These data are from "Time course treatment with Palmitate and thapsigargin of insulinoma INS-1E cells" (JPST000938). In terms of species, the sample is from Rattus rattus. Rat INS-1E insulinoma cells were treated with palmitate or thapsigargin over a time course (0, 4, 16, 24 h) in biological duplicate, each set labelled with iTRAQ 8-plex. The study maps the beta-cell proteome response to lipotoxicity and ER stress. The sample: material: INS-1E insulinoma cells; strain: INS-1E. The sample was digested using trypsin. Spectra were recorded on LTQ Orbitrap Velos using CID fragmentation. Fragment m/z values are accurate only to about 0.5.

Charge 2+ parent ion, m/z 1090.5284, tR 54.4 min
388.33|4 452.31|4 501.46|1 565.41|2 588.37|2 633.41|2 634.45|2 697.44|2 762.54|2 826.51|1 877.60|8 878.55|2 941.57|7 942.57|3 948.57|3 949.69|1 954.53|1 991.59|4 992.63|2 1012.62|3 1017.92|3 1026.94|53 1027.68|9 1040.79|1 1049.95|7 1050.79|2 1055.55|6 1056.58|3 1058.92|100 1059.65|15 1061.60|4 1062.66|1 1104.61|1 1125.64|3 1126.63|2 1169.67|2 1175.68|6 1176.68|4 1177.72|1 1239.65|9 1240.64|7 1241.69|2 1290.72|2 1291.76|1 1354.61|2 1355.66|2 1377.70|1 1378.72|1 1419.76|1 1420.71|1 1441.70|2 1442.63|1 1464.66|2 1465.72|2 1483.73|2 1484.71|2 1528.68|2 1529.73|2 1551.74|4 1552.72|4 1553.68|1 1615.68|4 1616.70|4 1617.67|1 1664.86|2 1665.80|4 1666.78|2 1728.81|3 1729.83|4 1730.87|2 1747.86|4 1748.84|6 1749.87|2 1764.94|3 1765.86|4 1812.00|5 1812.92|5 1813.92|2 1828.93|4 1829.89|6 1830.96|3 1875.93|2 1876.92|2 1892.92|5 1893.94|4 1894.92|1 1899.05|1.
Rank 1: (+304.21)-M(+15.99)ISSSDAITQEFM(+15.99)DLR
Probability: 90%
Not ruled out: -
PTMs: an iTRAQ 8-plex tag on the N-terminus, oxidation on M1 and oxidation on M13; Elemental formula: C84[13C]7H150N23[15N]O33S2; Calculated mass: 2179.0444 Da; Precursor error: -1.0 ppm; Explained intensity: 16%; Backbone bonds with an ion: 6 of 15; From protein: Microtubule-actin cross-linking factor 1 (Macf1, D3ZHV2); Position in protein: 1374-1389; Observed mass: 2179.042 Da; Residues the ladder does not order: S3-D6, T9-D14, L15-R16
Ion assignments: b1 (452.31), b6 (941.57), b6 isotope (942.57), b7 (1012.62), y8 (1055.55), y8 isotope (1056.58), b8 (1125.64), b8 isotope (1126.63), y10 (1239.65), y10 isotope (1240.64), y14 (1615.68), y14 isotope (1616.70), y15 (1728.81), b14 (1892.92), b14 isotope (1893.94)